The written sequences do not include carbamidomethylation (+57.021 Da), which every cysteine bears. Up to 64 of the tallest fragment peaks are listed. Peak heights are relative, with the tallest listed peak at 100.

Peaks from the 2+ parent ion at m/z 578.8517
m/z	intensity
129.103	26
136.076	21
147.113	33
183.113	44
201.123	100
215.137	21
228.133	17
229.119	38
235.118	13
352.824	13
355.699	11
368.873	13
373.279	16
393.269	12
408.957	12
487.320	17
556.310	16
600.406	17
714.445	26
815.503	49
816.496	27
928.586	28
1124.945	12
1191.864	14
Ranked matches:
- EVITNLNLLK (99%)
Modifications: none; Formula: C52H93N13O16; Theoretical neutral mass: 1155.6863 Da; Error: +2.2 ppm; Bonds covered: 7 of 9; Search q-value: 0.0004; Measured neutral mass: 1155.689 Da
Explained peaks:
129.103	26	y1-H2O
136.076	21	unknown
147.113	33	y1
183.113	44	unknown
201.123	100	a2
215.137	21	int. IT
228.133	17	int. NL
229.119	38	b2
235.118	13	unknown
352.824	13	unknown
355.699	11	unknown
368.873	13	unknown
373.279	16	y3
393.269	12	unknown
408.957	12	unknown
487.320	17	y4
556.310	16	unknown
600.406	17	y5
714.445	26	y6
815.503	49	y7
816.496	27	unknown
928.586	28	y8
1124.945	12	unknown
1191.864	14	unknown

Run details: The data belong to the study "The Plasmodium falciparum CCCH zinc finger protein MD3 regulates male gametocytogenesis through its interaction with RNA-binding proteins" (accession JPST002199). Recorded for this sample: organism: Plasmodium falciparum. The protease here was trypsin. Dissociation method: HCD.